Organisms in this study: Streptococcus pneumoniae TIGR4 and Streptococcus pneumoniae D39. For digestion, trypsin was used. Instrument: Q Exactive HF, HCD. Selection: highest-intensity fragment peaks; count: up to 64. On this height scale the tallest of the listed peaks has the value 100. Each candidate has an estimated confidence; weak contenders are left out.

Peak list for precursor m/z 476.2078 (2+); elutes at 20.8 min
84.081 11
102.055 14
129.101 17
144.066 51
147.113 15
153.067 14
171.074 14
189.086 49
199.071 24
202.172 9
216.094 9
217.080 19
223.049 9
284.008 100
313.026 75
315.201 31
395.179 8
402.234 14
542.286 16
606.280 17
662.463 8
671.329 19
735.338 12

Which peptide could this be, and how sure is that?
1. DTEGM(ox)SPAK (confidence 99%)

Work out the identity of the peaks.
147.113 (y1), 315.201 (y3), 402.234 (y4), 606.280 (y6), 735.338 (y7), 217.080 (b2), 129.101 (y1-H2O), 671.329 (y7-CH4SO), 199.071 (b2-H2O), 189.086 (a2), 84.081 (immonium K-NH3), 102.055 (immonium E)

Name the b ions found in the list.
b2.